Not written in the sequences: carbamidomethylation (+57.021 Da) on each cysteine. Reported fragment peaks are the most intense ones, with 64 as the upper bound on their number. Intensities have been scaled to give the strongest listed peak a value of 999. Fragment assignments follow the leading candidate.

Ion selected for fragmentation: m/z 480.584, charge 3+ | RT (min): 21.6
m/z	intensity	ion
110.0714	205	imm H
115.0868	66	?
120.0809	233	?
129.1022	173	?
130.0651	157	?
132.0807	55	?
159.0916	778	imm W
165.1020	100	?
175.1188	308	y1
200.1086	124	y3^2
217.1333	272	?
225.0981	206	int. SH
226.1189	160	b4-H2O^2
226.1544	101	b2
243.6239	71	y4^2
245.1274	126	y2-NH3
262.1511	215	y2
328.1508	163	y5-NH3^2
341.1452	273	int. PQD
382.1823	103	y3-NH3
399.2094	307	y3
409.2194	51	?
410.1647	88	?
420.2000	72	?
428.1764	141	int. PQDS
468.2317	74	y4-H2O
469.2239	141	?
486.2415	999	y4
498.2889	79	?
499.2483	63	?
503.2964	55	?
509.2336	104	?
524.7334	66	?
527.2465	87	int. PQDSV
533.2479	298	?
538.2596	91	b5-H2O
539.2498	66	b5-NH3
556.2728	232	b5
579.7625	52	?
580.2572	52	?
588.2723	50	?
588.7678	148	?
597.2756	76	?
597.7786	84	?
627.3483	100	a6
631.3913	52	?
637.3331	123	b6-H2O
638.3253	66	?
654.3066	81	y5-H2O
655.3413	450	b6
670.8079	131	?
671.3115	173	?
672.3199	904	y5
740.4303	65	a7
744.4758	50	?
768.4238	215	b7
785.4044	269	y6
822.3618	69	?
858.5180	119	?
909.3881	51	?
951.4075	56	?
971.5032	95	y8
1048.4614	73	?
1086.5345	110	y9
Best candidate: KPQDSVLWSHSR
Assignment confidence: almost certain
Elemental formula: C63H98N20O19
Monoisotopic mass: 1438.7317 Da
Backbone bonds with an ion: 10 of 11
Neutral mass: 1438.730 Da

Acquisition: Experimental condition: run type: standard. Fragment ions were generated by HCD. Material: synthetic peptides.